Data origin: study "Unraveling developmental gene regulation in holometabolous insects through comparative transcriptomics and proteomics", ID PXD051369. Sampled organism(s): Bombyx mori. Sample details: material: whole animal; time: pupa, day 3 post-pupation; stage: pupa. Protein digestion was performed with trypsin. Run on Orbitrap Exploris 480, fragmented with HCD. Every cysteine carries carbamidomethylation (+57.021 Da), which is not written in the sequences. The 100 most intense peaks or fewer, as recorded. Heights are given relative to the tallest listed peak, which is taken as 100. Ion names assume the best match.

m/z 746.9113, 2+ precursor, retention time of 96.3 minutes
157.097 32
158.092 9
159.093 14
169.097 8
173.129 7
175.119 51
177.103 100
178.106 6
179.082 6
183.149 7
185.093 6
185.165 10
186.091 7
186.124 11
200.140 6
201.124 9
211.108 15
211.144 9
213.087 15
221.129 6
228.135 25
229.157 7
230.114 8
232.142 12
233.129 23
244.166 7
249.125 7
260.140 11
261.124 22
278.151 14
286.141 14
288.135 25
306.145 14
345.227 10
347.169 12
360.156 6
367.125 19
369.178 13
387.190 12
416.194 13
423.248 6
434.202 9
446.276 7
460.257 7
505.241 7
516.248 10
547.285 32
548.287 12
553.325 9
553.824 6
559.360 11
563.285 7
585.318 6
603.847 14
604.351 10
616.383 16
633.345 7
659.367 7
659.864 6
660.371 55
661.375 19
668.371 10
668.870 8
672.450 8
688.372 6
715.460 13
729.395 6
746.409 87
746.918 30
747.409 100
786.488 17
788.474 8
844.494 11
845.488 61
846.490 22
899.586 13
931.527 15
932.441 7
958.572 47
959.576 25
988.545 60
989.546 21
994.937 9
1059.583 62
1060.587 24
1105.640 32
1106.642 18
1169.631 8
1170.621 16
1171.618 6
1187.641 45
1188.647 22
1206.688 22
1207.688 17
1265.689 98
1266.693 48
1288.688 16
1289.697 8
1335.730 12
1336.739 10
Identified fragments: 158.092 (y_1-NH3), 175.119 (y_1), 200.140 (a_2), 211.108 (b_2-NH3), 228.135 (b_2), 345.227 (y_3), 446.276 (y_4), 559.360 (y_5), 633.345 (y_12++), 672.450 (y_6), 688.372 (y_13-H2O++), 746.918 (parent++), 786.488 (y_7), 899.586 (y_8), 1265.689 (y_12), 1266.693 (y_12 isotope)
Best match: VQPN[-17.0265]GDINLLTGIR (confidence 70%)